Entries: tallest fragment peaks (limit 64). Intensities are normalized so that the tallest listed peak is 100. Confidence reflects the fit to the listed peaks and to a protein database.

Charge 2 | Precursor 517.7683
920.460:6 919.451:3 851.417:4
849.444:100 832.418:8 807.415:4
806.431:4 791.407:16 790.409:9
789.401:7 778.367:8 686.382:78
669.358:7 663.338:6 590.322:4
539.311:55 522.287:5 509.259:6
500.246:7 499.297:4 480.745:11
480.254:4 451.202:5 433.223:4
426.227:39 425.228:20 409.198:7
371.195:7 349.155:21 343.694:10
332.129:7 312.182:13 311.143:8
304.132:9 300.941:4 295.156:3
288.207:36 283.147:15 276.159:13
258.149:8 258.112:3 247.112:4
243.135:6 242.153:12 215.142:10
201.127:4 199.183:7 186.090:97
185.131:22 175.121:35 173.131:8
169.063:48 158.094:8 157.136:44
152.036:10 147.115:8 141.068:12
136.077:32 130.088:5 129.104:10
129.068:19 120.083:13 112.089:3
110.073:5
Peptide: GQYFINHR (99%)
PTMs: none
Elemental formula: C47H67N15O12
Calculated mass: 1033.5094 Da
Share of listed intensity explained: 65%
Bond coverage: 6 of 7
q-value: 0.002
Measured neutral mass: 1033.522 Da
Termini: one end was not made by the enzyme
Order taken from the database: G1-Q2
Peak assignments:
920.460:6(?) 919.451:3(?) 851.417:4(?)
849.444:100(y6) 832.418:8(y6-NH3) 807.415:4(?)
806.431:4(?) 791.407:16(?) 790.409:9(?)
789.401:7(?) 778.367:8(?) 686.382:78(y5)
669.358:7(y5-NH3) 663.338:6(?) 590.322:4(?)
539.311:55(y4) 522.287:5(y4-NH3) 509.259:6(parent-NH3 2+)
500.246:7(?) 499.297:4(?) 480.745:11(y7-NH3 2+)
480.254:4(?) 451.202:5(?) 433.223:4(?)
426.227:39(y3) 425.228:20(y6 2+) 409.198:7(y3-NH3)
371.195:7(?) 349.155:21(b3) 343.694:10(y5 2+)
332.129:7(b3-NH3) 312.182:13(y2) 311.143:8(internal YF)
304.132:9(?) 300.941:4(?) 295.156:3(y2-NH3)
288.207:36(?) 283.147:15(internal YF-CO) 276.159:13(?)
258.149:8(?) 258.112:3(?) 247.112:4(?)
243.135:6(?) 242.153:12(?) 215.142:10(?)
201.127:4(?) 199.183:7(?) 186.090:97(b2)
185.131:22(?) 175.121:35(y1) 173.131:8(?)
169.063:48(b2-NH3) 158.094:8(a2) 157.136:44(?)
152.036:10(?) 147.115:8(?) 141.068:12(?)
136.077:32(Imm-Y) 130.088:5(?) 129.104:10(?)
129.068:19(?) 120.083:13(Imm-F) 112.089:3(Imm-R-NH3)
110.073:5(Imm-H)

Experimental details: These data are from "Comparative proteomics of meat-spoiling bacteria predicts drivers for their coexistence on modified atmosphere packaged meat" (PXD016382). Proteins were subjected to digestion with trypsin. Fragmentation: HCD; instrument: Q Exactive HF-X.